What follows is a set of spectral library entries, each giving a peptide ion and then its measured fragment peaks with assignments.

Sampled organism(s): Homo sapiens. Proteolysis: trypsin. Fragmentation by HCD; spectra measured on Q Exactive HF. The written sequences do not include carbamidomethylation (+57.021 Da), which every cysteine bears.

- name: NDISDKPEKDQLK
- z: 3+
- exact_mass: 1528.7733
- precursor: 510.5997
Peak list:
101.07 (6) [imm Q] | 102.06 (21) [imm E] | 104.05 (6) | 110.07 (7) | 120.08 (7) | 129.10 (100) [y1-H2O] | 130.09 (21) [y1-NH3] | 131.12 (5) | 133.06 (6) | 136.08 (6)
143.12 (13) | 147.11 (33) [y1] | 157.06 (5) | 159.08 (7) | 171.11 (28) | 175.12 (16) | 184.07 (10) | 185.06 (8) | 187.07 (11) | 201.12 (13)
202.08 (12) [a2] | 203.12 (8) | 215.14 (5) | 225.12 (5) | 226.12 (8) | 230.08 (23) [b2] | 240.13 (9) | 242.15 (12) | 244.09 (11) | 244.13 (8)
260.20 (16) [y2] | 276.17 (9) | 281.11 (7) | 298.14 (5) | 300.16 (6) | 340.21 (7) | 367.20 (8) | 368.20 (19) | 370.69 (12) | 375.24 (7)
380.19 (5) | 439.24 (7) | 461.24 (7) | 462.27 (8) | 493.30 (11) | 493.79 (7) | 501.24 (6) | 501.74 (6) | 549.30 (19) | 550.80 (5) [y9++]
594.32 (29) [y10++] | 643.32 (6) | 650.86 (15) [y11++] | 662.33 (5) | 664.33 (9) | 676.32 (13) | 708.37 (5) [y12++] | 708.88 (5) [y12++ isotope] | 721.35 (35) | 777.37 (12)
850.39 (19) | 857.47 (31) [y7] | 889.41 (5) | 907.41 (55)
//
Certainty: very strong, 99%

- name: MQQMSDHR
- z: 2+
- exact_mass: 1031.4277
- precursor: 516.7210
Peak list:
101.07 (18) [imm Q] | 102.06 (6) | 104.05 (71) [imm M] | 110.07 (37) [imm H] | 112.09 (7) [imm R-NH3] | 115.09 (8) | 129.07 (7) | 129.10 (64) | 130.09 (15) | 136.08 (27)
143.12 (10) | 147.11 (23) | 149.07 (41) | 158.09 (10) [y1-NH3] | 169.13 (8) | 173.13 (9) | 175.12 (83) [y1] | 185.09 (8) | 186.09 (14) | 187.14 (48)
189.09 (7) | 201.12 (6) | 209.11 (8) | 213.09 (11) | 215.14 (9) | 226.12 (11) | 228.13 (7) | 234.15 (6) | 240.13 (10) | 243.08 (17) [b2-NH3]
258.14 (7) | 260.11 (38) [b2] | 269.13 (6) | 271.18 (8) | 272.17 (21) | 274.67 (8) | 287.14 (12) | 288.20 (6) | 312.18 (100) [y2] | 338.66 (15)
378.66 (12) [y6-NH3++] | 382.71 (17) | 388.17 (11) [b3] | 442.20 (8) [y7-H2O++] | 442.69 (13) [y7-NH3++] | 475.25 (11) | 499.31 (23) | 500.28 (10) | 514.24 (21) [y4] | 529.26 (7)
601.31 (9) | 604.29 (30) | 645.27 (28) [y5] | 703.36 (27) | 747.39 (9) | 754.37 (40) | 756.31 (14) [y6-NH3] | 773.34 (49) [y6] | 802.44 (12) | 816.38 (12)
817.39 (30) | 846.45 (7) | 884.37 (10) [y7-NH3] | 901.40 (8) [y7]
//
Certainty: very strong, 99%